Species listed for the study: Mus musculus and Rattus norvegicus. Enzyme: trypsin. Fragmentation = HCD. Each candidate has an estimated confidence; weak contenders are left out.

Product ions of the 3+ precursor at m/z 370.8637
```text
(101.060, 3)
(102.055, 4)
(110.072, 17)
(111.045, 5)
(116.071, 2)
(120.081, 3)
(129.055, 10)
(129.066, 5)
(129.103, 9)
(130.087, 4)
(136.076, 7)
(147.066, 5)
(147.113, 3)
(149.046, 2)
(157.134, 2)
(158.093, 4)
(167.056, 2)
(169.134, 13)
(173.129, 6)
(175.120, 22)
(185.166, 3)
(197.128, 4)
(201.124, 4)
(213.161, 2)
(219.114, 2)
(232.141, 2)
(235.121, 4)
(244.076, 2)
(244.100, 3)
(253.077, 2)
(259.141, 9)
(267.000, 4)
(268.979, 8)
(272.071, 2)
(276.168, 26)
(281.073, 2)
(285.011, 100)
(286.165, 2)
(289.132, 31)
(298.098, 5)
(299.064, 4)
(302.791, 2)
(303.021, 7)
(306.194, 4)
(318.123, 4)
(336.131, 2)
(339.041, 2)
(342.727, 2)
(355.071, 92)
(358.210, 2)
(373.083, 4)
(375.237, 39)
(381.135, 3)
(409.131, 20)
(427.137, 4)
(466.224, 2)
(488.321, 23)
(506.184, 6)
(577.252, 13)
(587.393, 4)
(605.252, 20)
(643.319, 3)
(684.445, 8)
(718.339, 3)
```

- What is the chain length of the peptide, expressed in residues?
  The peptide is 9 residues long.

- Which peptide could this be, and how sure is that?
  EC[Carbamidomethyl]HPVLVTR (confidence 99%)

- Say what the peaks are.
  {"y3": 375.237, "y2": 276.168, "y4": 488.321, "y1": 175.120, "b3-18": 409.131, "b5-18": 605.252, "imm. H": 110.072, "y2-17": 259.141, "y6": 684.445, "b4-18": 506.184, "y5": 587.393, "y1-17": 158.093, "b3": 427.137, "a1": 102.055, "b6-18": 718.339, "b2-18": 272.071, "y3-17": 358.210, "y6^2+": 342.727}

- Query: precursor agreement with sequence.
  Calc. m/z 370.8623, error +3.7 ppm.